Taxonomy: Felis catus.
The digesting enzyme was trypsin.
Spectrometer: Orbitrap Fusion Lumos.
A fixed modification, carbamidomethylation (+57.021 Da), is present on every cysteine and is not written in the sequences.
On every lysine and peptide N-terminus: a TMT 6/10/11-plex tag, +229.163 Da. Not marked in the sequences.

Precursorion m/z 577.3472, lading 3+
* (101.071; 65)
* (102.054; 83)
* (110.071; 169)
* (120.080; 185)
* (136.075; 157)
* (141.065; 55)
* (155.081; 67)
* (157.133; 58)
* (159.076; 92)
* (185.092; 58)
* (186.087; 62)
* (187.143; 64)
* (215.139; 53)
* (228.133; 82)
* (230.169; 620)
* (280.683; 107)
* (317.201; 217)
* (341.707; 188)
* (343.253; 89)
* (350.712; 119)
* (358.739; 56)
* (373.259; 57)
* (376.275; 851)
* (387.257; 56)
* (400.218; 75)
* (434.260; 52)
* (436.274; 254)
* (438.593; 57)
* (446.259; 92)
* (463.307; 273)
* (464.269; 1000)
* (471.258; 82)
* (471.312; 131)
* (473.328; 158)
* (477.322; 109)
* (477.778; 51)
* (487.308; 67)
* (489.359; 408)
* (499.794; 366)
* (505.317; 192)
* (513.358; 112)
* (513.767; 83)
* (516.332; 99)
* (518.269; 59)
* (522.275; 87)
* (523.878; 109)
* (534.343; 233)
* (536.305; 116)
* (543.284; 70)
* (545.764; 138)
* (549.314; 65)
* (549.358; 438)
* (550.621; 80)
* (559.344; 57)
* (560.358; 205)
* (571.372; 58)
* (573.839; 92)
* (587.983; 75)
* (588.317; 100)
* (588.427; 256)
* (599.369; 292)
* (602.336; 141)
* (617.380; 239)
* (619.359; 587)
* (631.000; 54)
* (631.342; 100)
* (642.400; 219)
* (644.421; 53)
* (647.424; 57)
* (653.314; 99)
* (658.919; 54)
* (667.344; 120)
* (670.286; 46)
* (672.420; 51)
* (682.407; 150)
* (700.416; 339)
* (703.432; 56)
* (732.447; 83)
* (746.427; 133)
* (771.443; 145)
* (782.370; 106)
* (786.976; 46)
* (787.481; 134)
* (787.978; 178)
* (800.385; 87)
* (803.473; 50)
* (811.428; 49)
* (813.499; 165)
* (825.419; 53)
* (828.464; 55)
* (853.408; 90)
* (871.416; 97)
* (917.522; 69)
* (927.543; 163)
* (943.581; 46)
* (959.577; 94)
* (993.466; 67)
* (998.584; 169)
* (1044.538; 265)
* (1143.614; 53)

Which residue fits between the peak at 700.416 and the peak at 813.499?
The residue mass of leucine or isoleucine (L/I) is 113.084, which matches the gap of 113.083.

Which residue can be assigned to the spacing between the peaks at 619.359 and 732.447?
With a residue mass of 113.084, leucine or isoleucine (L/I) matches the gap of 113.088.

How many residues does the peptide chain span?
11 residues in total.

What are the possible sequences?
LQQTLNALNEK
Probability: 99%

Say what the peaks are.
{"y1": 376.275, "y2": 505.317, "y3": 619.359, "y4": 732.447, "y5": 803.473, "y6": 917.522, "b1": 343.253, "b2": 471.312, "b3": 599.369, "b4": 700.416, "b5": 813.499, "b6": 927.543, "b7": 998.584, "y2-H2O": 487.308, "y3-NH3": 602.336, "b4-H2O": 682.407, "a3": 571.372, "a4": 672.420, "internal-TLNA": 400.218, "internal-QQTL": 471.258, "immonium Q": 101.071, "immonium E": 102.054, "intact tag": 230.169}

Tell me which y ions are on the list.
y1, y2, y3, y4, y5 and y6.

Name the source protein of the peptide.
IQ motif containing GTPase activating protein 2 (IQGAP2, A0ABI7Z515), residues 1469 to 1479.

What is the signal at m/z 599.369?
Peak m/z 599.369 -> b3: the first 3 residues (LQQ), charge 1+.